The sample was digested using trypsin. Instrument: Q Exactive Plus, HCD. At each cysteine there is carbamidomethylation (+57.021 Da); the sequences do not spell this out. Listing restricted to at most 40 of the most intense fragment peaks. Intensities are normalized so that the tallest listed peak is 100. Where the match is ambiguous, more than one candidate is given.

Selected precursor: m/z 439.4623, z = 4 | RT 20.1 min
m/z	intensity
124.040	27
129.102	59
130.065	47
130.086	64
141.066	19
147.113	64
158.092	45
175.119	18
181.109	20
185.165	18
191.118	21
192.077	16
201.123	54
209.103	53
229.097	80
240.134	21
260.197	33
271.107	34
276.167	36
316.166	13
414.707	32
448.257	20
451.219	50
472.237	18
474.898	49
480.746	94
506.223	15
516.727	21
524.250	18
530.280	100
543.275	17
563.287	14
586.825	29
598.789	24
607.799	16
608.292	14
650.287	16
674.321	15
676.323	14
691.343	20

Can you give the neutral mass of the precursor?
Take the m/z, subtract 1.00728, multiply what remains by 4, and you get 1753.820 Da.

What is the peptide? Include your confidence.
NAFAHESGIHQDGMLK (near certain)

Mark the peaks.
{"y1-H2O+": 129.102, "y1-NH3+": 130.086, "y1+": 147.113, "a2+": 158.092, "y2+": 260.197, "y7++": 414.707, "y4+": 448.257, "y12+++": 451.219, "y13+++": 474.898, "y10++": 543.275, "y5+": 563.287, "y11-H2O++": 598.789, "y11++": 607.799, "y6-NH3+": 674.321, "y12++": 676.323, "y6+": 691.343}

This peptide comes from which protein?
2-isopropylmalate synthase (leuA, B8H607), residues 301 to 316.

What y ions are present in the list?
y1, y2, y4, y5, y6, y7, y10, y11, y12 and y13.

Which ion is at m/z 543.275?
mz=543.275; ion=y10++; description=the last 10 residues (SGIHQDGMLK), charge 2+